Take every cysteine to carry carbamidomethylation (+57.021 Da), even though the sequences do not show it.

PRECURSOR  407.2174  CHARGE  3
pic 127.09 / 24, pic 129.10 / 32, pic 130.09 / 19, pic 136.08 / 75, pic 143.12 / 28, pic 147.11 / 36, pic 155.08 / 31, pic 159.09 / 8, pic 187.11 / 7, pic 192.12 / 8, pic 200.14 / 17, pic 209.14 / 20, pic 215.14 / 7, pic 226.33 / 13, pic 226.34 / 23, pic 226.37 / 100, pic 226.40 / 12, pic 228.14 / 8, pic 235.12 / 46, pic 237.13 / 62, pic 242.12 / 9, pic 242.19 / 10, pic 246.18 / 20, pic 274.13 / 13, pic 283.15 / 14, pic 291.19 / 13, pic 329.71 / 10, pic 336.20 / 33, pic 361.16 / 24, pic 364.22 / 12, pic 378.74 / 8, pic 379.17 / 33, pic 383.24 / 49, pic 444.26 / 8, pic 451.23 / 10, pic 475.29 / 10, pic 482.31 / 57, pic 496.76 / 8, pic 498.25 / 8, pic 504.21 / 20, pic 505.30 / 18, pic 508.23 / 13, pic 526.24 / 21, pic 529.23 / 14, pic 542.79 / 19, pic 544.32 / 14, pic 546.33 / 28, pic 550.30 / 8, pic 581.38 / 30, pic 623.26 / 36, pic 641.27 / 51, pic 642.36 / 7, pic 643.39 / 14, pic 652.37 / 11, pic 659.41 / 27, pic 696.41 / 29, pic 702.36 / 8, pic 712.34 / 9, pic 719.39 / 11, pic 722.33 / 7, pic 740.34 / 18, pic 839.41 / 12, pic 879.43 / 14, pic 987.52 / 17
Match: LNLCVDKTEK
Estimated probability: 90%
Close rivals: none
Molecular formula: C51H90N14O18S | Calculated mass: 1218.6278 Da | Backbone bonds with an ion: 5 of 9 | Taxon: Homo sapiens
Matched peaks: 129.10 [y1-H2O] | 130.09 [y1-NH3] | 147.11 [y1] | 200.14 [a2] | 228.14 [b2] | 496.76 [y8²⁺] | 505.30 [y4] | 702.36 [y6-NH3] | 719.39 [y6] | 879.43 [y7]
Another precursor seems to contribute: HPGSFDVVHVK (3+), giving 235.12 [b2] | 246.18 [y2] | 379.17 [b4] | 383.24 [y3] | 482.31 [y4] | 526.24 [b5] | 581.38 [y5] | 641.27 [b6] | 696.41 [y6] | 740.34 [b7] | 839.41 [b8] | 987.52 [y9]

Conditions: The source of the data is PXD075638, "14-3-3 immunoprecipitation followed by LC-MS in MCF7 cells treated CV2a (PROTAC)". The sample was taken from Homo sapiens. Conditions of this sample: strain: MCF7; material: cells; extract: pan-14-3-3 immunoprecipitation. Proteins were cut into peptides with trypsin. Spectra were acquired by HCD fragmentation; the instrument was Orbitrap Exploris 480.